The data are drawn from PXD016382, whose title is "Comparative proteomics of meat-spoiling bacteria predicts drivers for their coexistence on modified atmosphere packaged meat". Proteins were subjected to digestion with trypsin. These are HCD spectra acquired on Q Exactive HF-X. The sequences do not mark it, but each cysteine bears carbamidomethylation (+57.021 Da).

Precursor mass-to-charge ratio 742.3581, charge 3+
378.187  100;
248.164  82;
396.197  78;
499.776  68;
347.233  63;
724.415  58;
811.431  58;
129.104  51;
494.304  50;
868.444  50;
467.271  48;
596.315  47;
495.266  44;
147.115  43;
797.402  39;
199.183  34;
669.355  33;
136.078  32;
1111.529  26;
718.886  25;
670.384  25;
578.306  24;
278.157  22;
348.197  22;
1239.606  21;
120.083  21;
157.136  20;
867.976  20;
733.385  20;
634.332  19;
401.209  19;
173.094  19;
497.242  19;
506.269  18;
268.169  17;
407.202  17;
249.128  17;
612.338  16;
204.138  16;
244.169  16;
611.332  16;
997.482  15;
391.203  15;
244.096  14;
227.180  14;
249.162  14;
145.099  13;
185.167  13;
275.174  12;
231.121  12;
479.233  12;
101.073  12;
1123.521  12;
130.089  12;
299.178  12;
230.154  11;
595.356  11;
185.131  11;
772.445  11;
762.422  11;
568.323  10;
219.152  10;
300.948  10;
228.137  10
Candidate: ALKDELSNNENEAYQVEMK (0.90)
Chemical formula: C93H149N25O36S; Calculated monoisotopic mass: 2224.0318 Da; Bond coverage: 11 of 18
What each peak is: 101.07 immonium Q, 129.10 y1-H2O+, 130.09 y1-NH3+, 136.08 immonium Y, 147.12 y1+, 157.14 a2+, 185.13 b2+, 278.16 y2+, 407.20 y3+, 506.27 y4+, 634.33 y5+, 670.38 b6+, 797.40 y6+, 868.44 y7+, 997.48 y8+, 1111.53 y9+